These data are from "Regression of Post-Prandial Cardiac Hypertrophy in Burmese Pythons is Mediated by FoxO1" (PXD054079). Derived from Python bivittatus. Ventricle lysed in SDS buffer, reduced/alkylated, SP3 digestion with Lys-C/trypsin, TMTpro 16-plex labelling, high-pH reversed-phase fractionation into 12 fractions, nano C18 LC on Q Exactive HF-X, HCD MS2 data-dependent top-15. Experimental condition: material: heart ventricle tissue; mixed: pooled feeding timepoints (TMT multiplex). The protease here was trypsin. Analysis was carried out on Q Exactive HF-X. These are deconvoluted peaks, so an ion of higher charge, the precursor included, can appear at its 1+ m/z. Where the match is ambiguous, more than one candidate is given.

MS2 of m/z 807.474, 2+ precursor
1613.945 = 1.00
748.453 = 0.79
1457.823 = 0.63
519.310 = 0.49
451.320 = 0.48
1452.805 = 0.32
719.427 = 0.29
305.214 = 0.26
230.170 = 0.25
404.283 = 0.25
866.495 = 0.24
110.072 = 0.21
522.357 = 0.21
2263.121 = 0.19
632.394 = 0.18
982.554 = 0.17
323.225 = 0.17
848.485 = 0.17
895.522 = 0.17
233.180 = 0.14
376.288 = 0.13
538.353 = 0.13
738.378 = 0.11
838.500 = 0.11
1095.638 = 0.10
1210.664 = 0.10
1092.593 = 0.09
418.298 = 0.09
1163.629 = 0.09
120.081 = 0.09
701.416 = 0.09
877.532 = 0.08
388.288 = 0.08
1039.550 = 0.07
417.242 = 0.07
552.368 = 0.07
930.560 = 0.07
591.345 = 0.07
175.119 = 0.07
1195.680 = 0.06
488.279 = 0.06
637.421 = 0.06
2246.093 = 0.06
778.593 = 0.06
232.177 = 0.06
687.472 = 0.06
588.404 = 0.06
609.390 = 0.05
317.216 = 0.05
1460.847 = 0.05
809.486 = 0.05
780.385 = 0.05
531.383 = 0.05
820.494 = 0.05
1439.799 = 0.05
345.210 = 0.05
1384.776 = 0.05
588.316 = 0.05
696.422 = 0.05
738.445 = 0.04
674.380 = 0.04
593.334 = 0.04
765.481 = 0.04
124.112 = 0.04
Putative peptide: [TMTpro]-VDISFPEAK[TMTpro], probability 0.99
Modifications: a TMTpro tag on the N-terminus and a TMTpro tag on K9
Theoretical neutral mass: 1612.9322 Da
Protein match: Protein AHNAK2 isoform X1 (AHNAK2, A0A9F5IB33)
Measured neutral mass: 1612.933 Da
Peak assignments:
1613.945 = 1.00 "prec"
748.453 = 0.79 "y4"
1457.823 = 0.63 "?"
519.310 = 0.49 "b2"
451.320 = 0.48 "y1"
1452.805 = 0.32 "?"
719.427 = 0.29 "b4"
305.214 = 0.26 "cleaved tag"
230.170 = 0.25 "?"
404.283 = 0.25 "b1"
866.495 = 0.24 "b5"
110.072 = 0.21 "?"
522.357 = 0.21 "y2"
2263.121 = 0.19 "?"
632.394 = 0.18 "b3"
982.554 = 0.17 "y6"
323.225 = 0.17 "?"
848.485 = 0.17 "b5-H2O"
895.522 = 0.17 "y5"
233.180 = 0.14 "?"
376.288 = 0.13 "a1"
538.353 = 0.13 "?"
738.378 = 0.11 "?"
838.500 = 0.11 "a5"
1095.638 = 0.10 "y7"
1210.664 = 0.10 "y8"
1092.593 = 0.09 "b7"
418.298 = 0.09 "?"
1163.629 = 0.09 "b8"
120.081 = 0.09 "immonium F"
701.416 = 0.09 "b4-H2O"
877.532 = 0.08 "?"
388.288 = 0.08 "?"
1039.550 = 0.07 "?"
417.242 = 0.07 "?"
552.368 = 0.07 "?"
930.560 = 0.07 "?"
591.345 = 0.07 "?"
175.119 = 0.07 "?"
1195.680 = 0.06 "?"
488.279 = 0.06 "?"
637.421 = 0.06 "?"
2246.093 = 0.06 "?"
778.593 = 0.06 "?"
232.177 = 0.06 "?"
687.472 = 0.06 "?"
588.404 = 0.06 "?"
609.390 = 0.05 "?"
317.216 = 0.05 "?"
1460.847 = 0.05 "?"
809.486 = 0.05 "?"
780.385 = 0.05 "?"
531.383 = 0.05 "?"
820.494 = 0.05 "?"
1439.799 = 0.05 "?"
345.210 = 0.05 "?"
1384.776 = 0.05 "?"
588.316 = 0.05 "?"
696.422 = 0.05 "?"
738.445 = 0.04 "?"
674.380 = 0.04 "?"
593.334 = 0.04 "?"
765.481 = 0.04 "?"
124.112 = 0.04 "?"